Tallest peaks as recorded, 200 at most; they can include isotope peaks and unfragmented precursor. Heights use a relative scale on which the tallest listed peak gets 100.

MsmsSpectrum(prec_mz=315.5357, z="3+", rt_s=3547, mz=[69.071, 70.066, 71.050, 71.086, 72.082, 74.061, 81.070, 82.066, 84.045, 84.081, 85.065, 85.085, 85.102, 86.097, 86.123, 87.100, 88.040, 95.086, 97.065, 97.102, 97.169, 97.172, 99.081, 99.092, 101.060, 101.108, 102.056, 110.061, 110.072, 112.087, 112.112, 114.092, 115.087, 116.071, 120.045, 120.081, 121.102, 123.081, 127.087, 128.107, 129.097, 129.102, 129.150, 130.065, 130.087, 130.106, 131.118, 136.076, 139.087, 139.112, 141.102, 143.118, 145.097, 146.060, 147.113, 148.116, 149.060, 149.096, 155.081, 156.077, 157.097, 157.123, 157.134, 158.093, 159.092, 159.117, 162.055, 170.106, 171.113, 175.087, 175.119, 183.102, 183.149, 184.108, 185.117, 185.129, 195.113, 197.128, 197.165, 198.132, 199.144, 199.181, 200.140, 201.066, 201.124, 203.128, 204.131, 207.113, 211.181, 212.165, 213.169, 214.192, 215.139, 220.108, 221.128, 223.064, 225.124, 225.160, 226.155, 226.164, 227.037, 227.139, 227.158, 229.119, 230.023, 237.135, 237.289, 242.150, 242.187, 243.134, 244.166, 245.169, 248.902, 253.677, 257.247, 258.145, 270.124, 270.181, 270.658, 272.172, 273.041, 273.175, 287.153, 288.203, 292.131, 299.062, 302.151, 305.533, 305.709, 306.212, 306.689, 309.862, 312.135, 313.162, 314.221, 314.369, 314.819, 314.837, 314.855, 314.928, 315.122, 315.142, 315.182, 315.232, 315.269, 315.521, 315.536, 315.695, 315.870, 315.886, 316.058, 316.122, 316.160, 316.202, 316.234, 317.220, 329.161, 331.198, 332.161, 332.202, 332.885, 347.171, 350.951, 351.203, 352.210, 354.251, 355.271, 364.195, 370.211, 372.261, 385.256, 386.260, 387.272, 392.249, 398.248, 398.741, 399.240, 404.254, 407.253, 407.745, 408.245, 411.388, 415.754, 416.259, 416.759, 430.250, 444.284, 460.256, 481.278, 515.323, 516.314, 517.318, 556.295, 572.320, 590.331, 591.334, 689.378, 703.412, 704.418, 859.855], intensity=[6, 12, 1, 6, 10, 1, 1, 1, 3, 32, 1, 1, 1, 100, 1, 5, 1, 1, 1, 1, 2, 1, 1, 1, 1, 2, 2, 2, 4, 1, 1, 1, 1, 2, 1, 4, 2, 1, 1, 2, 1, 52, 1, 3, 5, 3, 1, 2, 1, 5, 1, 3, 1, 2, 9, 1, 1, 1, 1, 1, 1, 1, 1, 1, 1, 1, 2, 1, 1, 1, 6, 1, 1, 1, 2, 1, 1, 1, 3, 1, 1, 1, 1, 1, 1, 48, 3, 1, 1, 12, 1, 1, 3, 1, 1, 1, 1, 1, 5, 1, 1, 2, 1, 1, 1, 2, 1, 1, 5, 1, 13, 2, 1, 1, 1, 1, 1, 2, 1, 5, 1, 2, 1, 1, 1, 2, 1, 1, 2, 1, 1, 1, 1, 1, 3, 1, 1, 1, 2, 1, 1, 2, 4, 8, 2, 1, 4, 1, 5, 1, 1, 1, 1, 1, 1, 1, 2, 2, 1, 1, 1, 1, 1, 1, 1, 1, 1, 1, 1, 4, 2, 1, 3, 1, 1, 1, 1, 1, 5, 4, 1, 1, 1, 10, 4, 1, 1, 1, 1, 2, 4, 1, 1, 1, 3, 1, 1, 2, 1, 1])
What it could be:
* IKIW(diox)KPK - 0.90
Elemental formula: C46H77N11O10
Precursor error: -0.2 ppm
Share of listed intensity explained: 49%
Bond coverage: 6 of 6
Matched peaks:
mz,ion
70.07,immonium P
74.06,y1^2
84.08,immonium K-17
85.09,immonium K-17+i
86.10,immonium L/I
87.10,immonium L/I+i
101.11,immonium K
129.10,y1-18
130.09,y1-17
147.11,y1
148.12,y1+i
159.09,immonium W
214.19,a2
225.16,b2-17
226.16,y2-18
227.14,y2-17
242.19,b2
244.17,y2
245.17,y2+i
287.15,y4-17^2
309.86,prec-17^3
315.54,prec^3
352.21,y5^2
354.25,y3-18
355.27,b3
372.26,y3
407.75,y6-17^2
408.25,y6-17^2+i
416.26,y6^2
416.76,y6^2+i
460.26,internal KIW(diox)
572.32,y4-18
590.33,y4
591.33,y4+i
703.41,y5
704.42,y5+i

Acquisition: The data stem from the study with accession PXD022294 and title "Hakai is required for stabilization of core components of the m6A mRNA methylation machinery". Organism of origin: Drosophila melanogaster. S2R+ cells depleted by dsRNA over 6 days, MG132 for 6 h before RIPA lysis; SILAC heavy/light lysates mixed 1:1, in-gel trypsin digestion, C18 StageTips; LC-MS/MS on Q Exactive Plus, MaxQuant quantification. The sample was digested using trypsin. The peptide ions were fragmented by HCD; the mass spectrometer was Q Exactive Plus.